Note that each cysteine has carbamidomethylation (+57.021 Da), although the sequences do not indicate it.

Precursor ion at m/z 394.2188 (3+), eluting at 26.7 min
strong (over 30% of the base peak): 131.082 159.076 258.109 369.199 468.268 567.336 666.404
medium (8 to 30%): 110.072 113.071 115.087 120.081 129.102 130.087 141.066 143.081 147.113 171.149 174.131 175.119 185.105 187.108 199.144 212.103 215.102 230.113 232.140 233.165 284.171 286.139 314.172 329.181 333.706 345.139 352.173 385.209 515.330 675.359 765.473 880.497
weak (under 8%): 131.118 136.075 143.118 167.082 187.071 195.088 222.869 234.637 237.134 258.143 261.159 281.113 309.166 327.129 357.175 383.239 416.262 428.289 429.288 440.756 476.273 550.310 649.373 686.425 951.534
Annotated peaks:
110.072: imm(H)
115.087: internal AA-CO
131.082: a2
141.066: b2-H2O
143.081: internal AA
159.076: b2
171.149: internal VV-CO
175.119: y1
185.105: y3²⁺
187.071: internal AD
187.108: internal DV-CO
195.088: internal HG
199.144: internal VV
212.103: b3-H2O
215.102: internal DV
230.113: b3
232.140: y2
234.637: y4²⁺
237.134: internal VH
258.109: internal AAD
284.171: y5²⁺
286.139: internal ADV
314.172: internal DVV
333.706: y6²⁺
345.139: internal SAAD
352.173: y3-NH3
357.175: internal AADV
369.199: y3
383.239: y7²⁺
385.209: internal ADVV
440.756: y8²⁺
468.268: y4
476.273: y9²⁺
550.310: y5-NH3
567.336: y5
649.373: y6-NH3
666.404: y6
765.473: y7
880.497: y8
951.534: y9
Sequence: ASAADVVVVHGR
Probability: 0.99
Modifications: none | Calculated mass: 1179.6360 Da | Mass error: -1.2 ppm | Bond coverage: 10 of 11 | Source protein: 3-ketoacyl-CoA thiolase, peroxisomal (ACAA1, P09110) | Residues: 33-44 | Taxon: Homo sapiens | Neutral mass: 1179.635 Da | Residues whose order the peaks leave open: A1-S2

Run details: The sample was obtained from Homo sapiens. The sample: material: liver tissue; method: LC-MS/MS, Q Exactive HF. Fragmented by HCD.